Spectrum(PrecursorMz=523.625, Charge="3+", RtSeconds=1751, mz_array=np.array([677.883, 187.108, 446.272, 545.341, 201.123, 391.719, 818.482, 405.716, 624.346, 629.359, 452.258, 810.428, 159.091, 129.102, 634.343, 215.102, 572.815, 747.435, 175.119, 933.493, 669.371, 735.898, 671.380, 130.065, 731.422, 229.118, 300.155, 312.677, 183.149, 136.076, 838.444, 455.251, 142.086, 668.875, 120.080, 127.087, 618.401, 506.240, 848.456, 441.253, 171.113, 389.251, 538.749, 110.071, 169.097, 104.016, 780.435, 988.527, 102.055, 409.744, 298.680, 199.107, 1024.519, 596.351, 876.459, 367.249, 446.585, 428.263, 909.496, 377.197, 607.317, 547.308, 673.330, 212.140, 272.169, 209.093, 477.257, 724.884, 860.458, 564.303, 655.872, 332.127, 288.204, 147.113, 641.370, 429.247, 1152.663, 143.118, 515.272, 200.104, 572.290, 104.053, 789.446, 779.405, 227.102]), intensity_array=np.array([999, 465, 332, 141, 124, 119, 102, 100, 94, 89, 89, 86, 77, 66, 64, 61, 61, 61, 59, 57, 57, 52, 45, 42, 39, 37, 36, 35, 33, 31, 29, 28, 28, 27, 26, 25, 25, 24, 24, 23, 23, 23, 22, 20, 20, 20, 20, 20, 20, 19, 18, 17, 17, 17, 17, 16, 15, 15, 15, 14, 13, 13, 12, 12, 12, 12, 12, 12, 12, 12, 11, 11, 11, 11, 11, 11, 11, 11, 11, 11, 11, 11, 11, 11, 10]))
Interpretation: DVPIRQEWVGTLR
Confidence: 0.99
Formula: C70H113N21O20
Share of listed intensity explained: 62%
Organism: Akkermansia muciniphila
Observed mass: 1567.853 Da
Residues whose order the peaks leave open: D1-V2
Matched peaks: 677.883 y11^2, 187.108 a2, 446.272 y4, 545.341 y5, 624.346 int. PIRQE, 629.359 y10^2, 452.258 y11^3, 810.428 int. PIRQEW, 159.091 immonium W, 215.102 b2, 572.815 y9^2, 175.119 y1, 669.371 y11-NH3^2, 731.422 y6, 838.444 b7, 668.875 y11-H2O^2, 389.251 y3, 988.527 y8, 102.055 immonium E, 1024.519 b8, 428.263 y4-H2O, 860.458 y7, 288.204 y2, 429.247 y4-NH3

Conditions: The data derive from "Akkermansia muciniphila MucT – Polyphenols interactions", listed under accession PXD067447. Sample species: Akkermansia muciniphila ATCC BAA-835. Experimental condition: strain: MucT (ATCC BAA-835); material: cells; medium: basal medium; treatment: vehicle control; time: 21 h. Cleavage enzyme: trypsin. MS instrument: Orbitrap Exploris 480 | fragmentation: HCD.